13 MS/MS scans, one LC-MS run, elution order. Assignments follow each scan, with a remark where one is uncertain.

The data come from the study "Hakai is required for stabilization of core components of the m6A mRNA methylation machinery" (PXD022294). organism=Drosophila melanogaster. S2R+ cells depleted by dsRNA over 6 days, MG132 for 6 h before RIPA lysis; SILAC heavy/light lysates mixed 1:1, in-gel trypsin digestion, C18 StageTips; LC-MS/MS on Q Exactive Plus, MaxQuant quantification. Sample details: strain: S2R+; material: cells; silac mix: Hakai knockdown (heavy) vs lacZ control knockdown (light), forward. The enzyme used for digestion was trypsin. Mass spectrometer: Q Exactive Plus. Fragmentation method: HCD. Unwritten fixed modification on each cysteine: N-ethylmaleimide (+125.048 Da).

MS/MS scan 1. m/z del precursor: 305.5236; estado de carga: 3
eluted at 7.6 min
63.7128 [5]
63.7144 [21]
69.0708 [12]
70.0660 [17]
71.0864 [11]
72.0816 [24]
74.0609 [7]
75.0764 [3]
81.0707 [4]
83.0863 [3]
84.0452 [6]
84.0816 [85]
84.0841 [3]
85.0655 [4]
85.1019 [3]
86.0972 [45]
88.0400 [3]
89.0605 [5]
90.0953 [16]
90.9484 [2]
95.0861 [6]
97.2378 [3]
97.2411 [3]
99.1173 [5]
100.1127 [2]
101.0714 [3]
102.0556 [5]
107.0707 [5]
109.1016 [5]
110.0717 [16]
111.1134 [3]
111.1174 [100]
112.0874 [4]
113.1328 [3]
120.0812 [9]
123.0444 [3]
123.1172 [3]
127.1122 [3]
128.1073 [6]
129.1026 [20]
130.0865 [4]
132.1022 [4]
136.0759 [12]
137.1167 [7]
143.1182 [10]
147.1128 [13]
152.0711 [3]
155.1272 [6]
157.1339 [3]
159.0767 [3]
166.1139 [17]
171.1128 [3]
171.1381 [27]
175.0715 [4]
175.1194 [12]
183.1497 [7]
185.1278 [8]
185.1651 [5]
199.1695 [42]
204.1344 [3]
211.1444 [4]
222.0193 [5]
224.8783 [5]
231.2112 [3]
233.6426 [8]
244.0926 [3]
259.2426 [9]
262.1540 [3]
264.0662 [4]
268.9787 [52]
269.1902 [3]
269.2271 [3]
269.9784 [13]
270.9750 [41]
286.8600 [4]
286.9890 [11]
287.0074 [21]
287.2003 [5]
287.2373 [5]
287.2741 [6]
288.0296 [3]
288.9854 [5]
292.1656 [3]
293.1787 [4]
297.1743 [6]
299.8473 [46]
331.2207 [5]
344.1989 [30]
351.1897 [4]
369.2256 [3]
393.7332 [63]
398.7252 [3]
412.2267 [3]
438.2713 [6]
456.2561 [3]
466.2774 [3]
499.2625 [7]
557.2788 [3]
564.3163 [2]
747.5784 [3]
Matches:
* KVLQDRR - very low
Assigned peaks:
| m/z | ion |
|---|---|
| 72.08 | immonium V |
| 84.05 | immonium Q-NH3 |
| 84.08 | immonium K-NH3 |
| 86.10 | immonium L/I |
| 88.04 | immonium D |
| 101.07 | immonium Q |
| 112.09 | immonium R-NH3 |
| 166.11 | y2²⁺ |
| 175.12 | y1 |
| 211.14 | b2-NH3 |
| 299.85 | precursor-NH3³⁺ |
| 331.22 | y2 |
| 344.20 | y5²⁺ |
| 393.73 | y6²⁺ |
| 557.28 | y4-NH3 |

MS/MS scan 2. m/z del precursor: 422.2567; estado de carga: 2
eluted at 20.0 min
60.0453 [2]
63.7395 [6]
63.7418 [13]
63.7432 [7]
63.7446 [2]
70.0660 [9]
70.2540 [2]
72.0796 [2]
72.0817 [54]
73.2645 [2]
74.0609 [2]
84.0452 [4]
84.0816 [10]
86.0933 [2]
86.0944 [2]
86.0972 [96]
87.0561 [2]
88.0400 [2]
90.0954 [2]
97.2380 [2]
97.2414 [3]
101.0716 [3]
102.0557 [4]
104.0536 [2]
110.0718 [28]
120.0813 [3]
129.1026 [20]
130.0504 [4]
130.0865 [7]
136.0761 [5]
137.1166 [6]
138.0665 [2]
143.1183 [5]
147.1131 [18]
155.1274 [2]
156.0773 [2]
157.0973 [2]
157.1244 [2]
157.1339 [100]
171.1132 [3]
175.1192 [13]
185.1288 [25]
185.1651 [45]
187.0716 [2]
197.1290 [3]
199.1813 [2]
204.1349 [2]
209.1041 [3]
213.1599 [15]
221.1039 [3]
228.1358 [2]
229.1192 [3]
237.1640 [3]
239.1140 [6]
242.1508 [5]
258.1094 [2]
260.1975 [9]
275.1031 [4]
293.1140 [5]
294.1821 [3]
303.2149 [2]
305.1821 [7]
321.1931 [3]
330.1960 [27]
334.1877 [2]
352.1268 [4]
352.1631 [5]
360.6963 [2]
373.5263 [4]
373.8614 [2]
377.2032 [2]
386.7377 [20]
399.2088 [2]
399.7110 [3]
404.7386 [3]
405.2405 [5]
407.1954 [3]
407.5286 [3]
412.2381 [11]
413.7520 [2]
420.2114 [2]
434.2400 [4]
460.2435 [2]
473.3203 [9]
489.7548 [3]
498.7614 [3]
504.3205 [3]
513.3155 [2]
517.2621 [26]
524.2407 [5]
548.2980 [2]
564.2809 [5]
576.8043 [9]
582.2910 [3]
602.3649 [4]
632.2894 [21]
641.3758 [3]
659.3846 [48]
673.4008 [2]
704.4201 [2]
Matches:
* AIGEGLKR - moderate
Assigned peaks:
| m/z | ion |
|---|---|
| 84.05 | immonium E-H2O |
| 84.08 | immonium K-NH3 |
| 86.10 | immonium L/I |
| 102.06 | immonium E |
| 143.12 | internal IG-CO |
| 157.13 | a2 |
| 171.11 | internal IG |
| 175.12 | y1 |
| 185.13 | b2 |
| 187.07 | internal GE |
| 237.16 | y4²⁺ |
| 242.15 | b3 |
| 303.21 | y2 |
| 321.19 | y6-H2O²⁺ |
| 330.20 | y6²⁺ |
| 386.74 | y7²⁺ |
| 473.32 | y4 |
| 602.36 | y5 |
| 641.38 | y6-H2O |
| 659.38 | y6 |

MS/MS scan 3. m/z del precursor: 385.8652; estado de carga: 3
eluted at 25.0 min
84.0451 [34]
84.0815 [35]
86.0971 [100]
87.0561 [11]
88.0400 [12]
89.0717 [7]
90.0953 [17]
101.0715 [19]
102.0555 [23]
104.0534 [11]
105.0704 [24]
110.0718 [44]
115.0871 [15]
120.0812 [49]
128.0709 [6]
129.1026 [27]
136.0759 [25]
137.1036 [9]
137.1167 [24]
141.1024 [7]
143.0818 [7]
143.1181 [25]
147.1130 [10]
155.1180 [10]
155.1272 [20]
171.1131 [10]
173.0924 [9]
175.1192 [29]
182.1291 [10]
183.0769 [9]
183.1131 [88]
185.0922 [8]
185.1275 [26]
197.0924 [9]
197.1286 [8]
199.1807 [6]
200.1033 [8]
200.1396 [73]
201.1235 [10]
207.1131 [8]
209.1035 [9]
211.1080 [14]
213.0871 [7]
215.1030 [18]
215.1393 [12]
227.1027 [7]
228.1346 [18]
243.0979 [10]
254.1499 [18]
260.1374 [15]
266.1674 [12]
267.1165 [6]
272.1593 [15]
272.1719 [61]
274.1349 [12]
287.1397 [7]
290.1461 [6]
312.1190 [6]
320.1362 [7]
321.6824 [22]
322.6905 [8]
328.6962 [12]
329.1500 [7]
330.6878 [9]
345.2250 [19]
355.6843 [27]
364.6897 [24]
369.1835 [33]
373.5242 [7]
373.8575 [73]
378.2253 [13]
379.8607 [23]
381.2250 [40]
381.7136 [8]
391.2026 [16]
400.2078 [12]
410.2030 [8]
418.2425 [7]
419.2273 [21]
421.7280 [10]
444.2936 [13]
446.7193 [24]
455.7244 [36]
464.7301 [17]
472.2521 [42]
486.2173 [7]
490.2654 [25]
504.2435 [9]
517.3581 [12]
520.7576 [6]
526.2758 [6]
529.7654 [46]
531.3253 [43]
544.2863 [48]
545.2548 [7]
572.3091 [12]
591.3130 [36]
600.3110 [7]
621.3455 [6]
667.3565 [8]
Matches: unidentified

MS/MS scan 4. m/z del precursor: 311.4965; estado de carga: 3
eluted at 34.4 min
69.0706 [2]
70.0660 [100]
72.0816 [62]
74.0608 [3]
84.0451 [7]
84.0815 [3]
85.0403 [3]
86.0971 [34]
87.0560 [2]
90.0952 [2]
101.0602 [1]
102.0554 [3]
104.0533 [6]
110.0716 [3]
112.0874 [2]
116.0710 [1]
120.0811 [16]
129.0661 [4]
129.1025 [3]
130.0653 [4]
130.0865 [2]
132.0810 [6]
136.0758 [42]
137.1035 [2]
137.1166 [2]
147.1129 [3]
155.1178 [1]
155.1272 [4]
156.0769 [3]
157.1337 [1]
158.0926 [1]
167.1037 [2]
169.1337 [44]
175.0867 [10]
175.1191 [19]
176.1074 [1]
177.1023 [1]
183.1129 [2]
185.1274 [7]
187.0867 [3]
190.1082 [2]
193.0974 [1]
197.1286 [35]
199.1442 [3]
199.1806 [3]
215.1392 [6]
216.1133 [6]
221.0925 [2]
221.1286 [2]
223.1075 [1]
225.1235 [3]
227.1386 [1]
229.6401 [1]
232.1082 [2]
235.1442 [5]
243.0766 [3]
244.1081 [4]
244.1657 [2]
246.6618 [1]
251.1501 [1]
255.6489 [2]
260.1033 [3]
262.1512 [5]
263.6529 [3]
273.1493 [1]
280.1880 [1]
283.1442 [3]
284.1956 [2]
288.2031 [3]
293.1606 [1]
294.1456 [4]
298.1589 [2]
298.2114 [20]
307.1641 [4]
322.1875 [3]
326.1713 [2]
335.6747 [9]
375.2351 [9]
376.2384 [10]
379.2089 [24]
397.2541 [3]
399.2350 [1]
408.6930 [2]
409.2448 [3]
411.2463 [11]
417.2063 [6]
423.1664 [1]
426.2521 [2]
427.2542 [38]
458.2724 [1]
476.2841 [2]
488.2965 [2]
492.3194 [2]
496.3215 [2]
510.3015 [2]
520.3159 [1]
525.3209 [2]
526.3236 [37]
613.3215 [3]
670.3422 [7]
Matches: unassigned

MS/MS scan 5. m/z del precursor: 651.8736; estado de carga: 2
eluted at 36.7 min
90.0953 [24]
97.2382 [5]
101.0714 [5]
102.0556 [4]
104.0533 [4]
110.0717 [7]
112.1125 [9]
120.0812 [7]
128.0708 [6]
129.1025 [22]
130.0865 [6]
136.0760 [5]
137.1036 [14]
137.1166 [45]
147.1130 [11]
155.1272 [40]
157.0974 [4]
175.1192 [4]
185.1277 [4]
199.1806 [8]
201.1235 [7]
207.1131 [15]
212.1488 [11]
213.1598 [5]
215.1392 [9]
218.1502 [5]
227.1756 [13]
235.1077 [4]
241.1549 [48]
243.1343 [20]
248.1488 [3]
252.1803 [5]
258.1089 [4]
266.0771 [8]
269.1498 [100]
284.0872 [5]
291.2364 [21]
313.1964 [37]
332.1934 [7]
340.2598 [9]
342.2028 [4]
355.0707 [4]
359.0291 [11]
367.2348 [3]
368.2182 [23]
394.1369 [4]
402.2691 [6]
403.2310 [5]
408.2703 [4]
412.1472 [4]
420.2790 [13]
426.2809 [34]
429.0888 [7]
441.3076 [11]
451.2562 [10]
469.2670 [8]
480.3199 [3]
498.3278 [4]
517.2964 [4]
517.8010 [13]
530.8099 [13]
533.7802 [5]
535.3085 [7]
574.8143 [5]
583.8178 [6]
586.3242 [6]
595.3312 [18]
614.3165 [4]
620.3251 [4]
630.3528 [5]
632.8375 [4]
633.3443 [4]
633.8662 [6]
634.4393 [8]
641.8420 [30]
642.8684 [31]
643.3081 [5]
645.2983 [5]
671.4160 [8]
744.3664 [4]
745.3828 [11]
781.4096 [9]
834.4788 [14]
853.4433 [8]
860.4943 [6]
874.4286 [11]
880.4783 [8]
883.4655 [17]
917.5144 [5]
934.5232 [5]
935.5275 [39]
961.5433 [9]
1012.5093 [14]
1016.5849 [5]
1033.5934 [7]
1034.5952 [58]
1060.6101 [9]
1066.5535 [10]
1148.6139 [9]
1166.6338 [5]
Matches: no confident match

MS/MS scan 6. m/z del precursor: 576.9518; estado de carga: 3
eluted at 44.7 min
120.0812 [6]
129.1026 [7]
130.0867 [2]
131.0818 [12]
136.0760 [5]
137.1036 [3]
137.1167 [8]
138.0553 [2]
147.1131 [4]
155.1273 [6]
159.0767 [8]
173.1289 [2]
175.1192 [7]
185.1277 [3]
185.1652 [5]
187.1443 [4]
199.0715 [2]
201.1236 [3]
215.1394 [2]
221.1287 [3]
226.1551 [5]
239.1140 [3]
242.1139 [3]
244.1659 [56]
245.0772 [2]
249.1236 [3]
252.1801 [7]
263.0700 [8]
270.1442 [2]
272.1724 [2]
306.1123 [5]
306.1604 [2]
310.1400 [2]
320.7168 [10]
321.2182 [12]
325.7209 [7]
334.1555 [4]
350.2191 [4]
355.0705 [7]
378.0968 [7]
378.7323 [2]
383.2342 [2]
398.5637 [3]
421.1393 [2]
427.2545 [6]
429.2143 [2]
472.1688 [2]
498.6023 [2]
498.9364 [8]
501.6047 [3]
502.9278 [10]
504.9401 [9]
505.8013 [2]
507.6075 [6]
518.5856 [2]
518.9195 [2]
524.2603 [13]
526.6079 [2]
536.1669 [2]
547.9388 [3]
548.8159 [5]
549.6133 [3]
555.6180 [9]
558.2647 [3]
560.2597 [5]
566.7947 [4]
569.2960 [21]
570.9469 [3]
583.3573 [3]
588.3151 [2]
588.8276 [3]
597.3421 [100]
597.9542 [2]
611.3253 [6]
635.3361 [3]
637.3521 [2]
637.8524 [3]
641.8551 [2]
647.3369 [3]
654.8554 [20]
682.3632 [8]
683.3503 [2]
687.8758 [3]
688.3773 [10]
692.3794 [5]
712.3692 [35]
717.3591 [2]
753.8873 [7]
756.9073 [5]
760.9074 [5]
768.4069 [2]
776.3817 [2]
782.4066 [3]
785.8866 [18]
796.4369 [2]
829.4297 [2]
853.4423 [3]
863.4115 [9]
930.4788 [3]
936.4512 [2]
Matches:
* SAM[Oxidation]DDPSGVGGRPPLTR - high
Assigned peaks:
| m/z | ion |
|---|---|
| 131.08 | a2 |
| 159.08 | b2 |
| 175.12 | y1 |
| 242.11 | b3-CH4SO |
| 306.11 | b3 |
| 378.10 | internal M[Oxidation]DD |
| 421.14 | b4 |
| 427.25 | y8²⁺ |
| 472.17 | b5-CH4SO |
| 524.26 | y15³⁺ |
| 536.17 | b5 |
| 547.94 | y16³⁺ |
| 548.82 | y11²⁺ |
| 555.62 | precursor-CH4SO³⁺ |
| 570.95 | precursor-H2O³⁺ |
| 583.36 | y5 |
| 588.83 | y12-NH3²⁺ |
| 597.34 | y12²⁺ |
| 654.86 | y13²⁺ |
| 712.37 | y14²⁺ |
| 753.89 | y15-CH4SO²⁺ |
| 785.89 | y15²⁺ |

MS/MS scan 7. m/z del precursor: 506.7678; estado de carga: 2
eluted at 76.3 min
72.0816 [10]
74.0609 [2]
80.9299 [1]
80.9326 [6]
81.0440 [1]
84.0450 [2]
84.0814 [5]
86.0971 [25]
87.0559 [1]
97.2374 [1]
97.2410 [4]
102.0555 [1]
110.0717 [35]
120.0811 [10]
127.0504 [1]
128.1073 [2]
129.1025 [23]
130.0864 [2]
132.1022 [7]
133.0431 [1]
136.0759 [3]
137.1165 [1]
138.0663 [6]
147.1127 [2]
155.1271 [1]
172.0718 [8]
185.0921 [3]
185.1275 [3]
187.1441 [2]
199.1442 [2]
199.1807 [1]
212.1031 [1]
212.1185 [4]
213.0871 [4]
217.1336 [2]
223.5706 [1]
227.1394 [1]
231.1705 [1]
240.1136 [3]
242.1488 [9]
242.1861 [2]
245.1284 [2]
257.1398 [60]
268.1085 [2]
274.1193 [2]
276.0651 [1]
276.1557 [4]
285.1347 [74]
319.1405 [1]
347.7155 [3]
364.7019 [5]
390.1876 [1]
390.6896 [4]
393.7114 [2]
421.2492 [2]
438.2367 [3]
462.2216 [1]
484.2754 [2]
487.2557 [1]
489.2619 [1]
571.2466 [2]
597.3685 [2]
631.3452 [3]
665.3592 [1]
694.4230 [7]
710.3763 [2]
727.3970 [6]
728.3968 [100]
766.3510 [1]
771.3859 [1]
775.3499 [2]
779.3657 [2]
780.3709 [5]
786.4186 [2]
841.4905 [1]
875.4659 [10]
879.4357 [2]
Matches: no reliable match

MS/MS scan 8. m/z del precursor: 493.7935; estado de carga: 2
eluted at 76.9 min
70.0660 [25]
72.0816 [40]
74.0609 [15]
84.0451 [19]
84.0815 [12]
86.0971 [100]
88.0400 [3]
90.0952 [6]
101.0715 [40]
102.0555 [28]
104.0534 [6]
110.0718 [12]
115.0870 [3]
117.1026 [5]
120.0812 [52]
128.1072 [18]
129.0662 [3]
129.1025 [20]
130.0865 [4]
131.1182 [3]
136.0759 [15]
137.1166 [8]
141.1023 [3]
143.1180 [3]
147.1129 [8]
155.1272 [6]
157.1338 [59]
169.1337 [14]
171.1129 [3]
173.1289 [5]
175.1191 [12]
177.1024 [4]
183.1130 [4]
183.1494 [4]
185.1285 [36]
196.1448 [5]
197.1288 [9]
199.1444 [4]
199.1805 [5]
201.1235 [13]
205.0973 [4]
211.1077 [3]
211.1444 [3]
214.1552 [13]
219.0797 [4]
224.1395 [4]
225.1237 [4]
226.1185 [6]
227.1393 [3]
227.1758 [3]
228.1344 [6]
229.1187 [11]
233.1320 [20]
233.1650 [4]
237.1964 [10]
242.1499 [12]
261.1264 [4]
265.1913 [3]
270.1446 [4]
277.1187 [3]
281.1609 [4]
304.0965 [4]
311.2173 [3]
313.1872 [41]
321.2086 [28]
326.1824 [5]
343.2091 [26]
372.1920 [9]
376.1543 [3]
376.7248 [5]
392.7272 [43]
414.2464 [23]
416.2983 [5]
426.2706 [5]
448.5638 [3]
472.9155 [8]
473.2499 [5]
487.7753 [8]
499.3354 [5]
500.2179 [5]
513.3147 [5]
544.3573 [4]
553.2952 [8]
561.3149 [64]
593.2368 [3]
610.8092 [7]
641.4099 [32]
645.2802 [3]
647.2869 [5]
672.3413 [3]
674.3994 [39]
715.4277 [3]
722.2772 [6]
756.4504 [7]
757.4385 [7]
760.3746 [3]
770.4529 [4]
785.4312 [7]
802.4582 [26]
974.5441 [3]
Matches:
* AIQIFAPAR - high
Assigned peaks:
| m/z | ion |
|---|---|
| 70.07 | immonium P |
| 84.05 | immonium Q-NH3 |
| 86.10 | immonium L/I |
| 101.07 | immonium Q |
| 120.08 | immonium F |
| 157.13 | a2 |
| 175.12 | y1 |
| 185.13 | b2 |
| 214.16 | internal IQ-CO |
| 242.15 | internal IQ |
| 281.16 | y5²⁺ |
| 313.19 | b3 |
| 326.18 | y3-NH3 |
| 343.21 | y3 |
| 414.25 | y4 |
| 426.27 | b4 |
| 561.31 | y5 |
| 674.40 | y6 |
| 785.43 | y7-NH3 |
| 802.46 | y7 |

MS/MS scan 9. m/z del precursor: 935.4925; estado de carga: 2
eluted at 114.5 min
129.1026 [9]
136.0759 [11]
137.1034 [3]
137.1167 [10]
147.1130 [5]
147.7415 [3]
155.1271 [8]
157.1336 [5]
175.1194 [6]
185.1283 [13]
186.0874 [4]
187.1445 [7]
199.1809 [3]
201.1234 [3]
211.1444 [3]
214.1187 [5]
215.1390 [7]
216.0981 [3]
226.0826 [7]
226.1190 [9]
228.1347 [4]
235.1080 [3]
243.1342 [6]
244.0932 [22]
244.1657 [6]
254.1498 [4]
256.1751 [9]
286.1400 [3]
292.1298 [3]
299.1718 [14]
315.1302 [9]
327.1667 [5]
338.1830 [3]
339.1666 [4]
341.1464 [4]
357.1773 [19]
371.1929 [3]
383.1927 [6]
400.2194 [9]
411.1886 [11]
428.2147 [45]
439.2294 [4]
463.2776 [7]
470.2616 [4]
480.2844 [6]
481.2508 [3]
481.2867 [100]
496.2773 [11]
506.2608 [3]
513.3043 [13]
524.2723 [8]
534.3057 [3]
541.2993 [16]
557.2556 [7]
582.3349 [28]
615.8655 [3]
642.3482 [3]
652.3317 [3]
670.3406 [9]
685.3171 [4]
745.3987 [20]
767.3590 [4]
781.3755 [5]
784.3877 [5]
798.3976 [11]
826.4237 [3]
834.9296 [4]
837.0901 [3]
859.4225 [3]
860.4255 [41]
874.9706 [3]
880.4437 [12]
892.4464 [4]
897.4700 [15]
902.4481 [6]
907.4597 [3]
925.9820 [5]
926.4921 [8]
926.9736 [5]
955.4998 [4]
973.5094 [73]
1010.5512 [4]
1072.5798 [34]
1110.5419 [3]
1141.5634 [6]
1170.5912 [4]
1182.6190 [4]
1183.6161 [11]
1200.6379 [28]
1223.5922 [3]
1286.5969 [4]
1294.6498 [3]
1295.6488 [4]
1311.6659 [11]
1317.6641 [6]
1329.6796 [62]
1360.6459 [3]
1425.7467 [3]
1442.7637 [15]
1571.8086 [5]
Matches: no peptide assigned

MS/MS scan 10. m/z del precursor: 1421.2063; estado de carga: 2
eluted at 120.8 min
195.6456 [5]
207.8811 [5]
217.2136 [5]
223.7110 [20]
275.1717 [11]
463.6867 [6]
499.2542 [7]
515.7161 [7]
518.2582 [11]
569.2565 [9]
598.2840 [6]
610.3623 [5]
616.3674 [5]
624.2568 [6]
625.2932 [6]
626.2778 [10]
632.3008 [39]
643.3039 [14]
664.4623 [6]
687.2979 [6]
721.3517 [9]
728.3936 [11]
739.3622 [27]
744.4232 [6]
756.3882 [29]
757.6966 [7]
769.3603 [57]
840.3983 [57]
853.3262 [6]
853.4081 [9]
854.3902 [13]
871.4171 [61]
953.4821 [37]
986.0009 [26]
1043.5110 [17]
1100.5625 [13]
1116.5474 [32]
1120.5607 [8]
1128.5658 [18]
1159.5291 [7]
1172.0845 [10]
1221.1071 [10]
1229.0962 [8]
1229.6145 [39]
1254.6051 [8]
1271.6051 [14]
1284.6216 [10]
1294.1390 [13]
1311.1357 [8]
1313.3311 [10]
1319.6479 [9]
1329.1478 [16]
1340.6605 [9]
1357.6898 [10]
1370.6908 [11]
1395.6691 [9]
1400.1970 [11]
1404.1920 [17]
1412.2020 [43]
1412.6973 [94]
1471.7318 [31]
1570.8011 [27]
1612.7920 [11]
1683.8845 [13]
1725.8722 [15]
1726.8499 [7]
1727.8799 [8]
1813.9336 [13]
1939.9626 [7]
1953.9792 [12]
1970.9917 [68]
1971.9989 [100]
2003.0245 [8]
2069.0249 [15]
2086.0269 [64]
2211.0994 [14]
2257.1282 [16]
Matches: none found

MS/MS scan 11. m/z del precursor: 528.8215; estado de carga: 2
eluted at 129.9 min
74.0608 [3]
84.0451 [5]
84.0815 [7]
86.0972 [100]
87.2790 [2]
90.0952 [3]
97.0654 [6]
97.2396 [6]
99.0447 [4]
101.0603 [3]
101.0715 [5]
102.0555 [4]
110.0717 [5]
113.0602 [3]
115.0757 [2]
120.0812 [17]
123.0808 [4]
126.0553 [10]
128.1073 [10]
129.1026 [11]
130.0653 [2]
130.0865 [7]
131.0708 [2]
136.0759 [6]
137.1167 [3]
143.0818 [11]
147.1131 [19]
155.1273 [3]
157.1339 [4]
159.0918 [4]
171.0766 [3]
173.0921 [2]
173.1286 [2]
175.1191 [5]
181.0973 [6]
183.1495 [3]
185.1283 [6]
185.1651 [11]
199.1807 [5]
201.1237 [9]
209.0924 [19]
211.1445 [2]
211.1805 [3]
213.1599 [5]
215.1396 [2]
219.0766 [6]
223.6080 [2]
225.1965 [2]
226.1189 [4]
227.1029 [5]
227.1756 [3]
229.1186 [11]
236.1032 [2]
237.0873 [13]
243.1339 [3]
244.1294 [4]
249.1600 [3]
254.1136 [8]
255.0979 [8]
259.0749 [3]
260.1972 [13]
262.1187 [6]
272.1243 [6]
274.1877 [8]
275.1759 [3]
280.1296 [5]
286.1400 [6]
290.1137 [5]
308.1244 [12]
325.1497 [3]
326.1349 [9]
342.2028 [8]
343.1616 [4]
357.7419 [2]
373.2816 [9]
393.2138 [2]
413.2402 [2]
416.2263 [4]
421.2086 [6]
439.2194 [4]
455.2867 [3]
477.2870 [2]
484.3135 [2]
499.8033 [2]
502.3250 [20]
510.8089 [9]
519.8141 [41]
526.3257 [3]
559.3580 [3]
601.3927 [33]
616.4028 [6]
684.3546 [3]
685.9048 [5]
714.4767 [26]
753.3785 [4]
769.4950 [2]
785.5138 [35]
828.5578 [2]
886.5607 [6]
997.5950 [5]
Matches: unidentified

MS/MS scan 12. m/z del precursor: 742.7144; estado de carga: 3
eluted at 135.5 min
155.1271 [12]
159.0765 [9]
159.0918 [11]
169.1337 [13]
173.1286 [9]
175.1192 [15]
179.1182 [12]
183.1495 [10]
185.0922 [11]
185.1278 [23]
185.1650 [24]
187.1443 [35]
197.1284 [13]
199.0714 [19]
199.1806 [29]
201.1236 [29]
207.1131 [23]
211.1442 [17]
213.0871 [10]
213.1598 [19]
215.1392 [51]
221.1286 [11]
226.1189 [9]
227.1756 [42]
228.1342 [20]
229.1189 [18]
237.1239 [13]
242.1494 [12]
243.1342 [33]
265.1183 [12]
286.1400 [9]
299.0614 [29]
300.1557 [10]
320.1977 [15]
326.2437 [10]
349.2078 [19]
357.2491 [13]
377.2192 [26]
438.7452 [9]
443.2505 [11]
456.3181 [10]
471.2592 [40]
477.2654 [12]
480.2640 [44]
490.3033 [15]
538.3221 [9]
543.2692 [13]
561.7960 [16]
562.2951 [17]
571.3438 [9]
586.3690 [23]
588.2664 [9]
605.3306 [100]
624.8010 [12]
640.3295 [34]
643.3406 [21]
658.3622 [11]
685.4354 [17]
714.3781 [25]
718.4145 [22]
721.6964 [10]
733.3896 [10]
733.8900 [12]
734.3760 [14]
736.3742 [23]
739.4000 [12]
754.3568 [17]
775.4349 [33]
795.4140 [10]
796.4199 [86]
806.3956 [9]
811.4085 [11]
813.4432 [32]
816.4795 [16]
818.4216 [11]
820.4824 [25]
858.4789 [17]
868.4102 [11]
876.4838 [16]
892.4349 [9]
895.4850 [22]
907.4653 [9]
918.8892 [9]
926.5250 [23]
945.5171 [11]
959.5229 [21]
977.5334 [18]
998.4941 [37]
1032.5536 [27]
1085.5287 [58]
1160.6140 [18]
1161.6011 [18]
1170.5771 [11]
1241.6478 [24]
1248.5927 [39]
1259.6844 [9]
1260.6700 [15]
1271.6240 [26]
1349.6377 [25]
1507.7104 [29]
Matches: unidentified

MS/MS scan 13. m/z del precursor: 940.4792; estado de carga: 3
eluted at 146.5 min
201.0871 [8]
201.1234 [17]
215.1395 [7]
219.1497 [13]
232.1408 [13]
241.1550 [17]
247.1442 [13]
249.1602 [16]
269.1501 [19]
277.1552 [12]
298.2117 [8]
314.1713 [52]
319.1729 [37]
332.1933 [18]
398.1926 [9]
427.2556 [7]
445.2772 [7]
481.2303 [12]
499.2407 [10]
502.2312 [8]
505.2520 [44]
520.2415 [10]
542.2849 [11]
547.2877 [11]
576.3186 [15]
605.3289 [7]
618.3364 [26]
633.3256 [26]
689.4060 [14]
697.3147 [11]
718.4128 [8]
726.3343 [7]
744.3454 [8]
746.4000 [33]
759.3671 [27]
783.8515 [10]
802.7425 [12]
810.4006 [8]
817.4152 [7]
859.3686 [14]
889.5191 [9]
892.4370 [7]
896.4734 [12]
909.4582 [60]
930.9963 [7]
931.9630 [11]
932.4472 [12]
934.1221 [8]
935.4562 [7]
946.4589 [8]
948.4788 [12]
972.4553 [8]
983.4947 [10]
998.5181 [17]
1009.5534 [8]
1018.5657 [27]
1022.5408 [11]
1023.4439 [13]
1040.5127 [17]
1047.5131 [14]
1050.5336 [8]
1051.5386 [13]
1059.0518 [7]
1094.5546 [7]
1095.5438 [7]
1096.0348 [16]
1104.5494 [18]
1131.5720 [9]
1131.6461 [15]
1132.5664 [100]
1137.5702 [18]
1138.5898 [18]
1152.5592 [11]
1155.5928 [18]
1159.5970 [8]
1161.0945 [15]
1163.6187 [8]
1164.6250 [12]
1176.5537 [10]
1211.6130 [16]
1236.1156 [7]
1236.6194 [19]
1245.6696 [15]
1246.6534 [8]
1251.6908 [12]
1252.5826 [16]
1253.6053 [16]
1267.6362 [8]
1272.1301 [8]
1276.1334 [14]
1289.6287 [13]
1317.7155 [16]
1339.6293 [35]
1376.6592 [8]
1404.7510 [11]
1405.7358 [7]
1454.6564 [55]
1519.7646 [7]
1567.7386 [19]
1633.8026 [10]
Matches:
* NKTDPLAAKLAELDSDDIYQLWSGR - very high
Assigned peaks:
| m/z | ion |
|---|---|
| 232.14 | y2 |
| 314.17 | internal LAE |
| 319.17 | y3 |
| 427.26 | internal LAEL |
| 505.25 | y4 |
| 520.24 | internal DIYQ |
| 618.34 | y5 |
| 746.40 | y6 |
| 892.44 | y7-NH3 |
| 909.46 | y7 |
| 932.45 | y16-NH3²⁺ |
| 1022.54 | y8 |
| 1040.51 | y18²⁺ |
| 1137.57 | y9 |
| 1339.63 | y11 |
| 1454.66 | y12 |
| 1567.74 | y13 |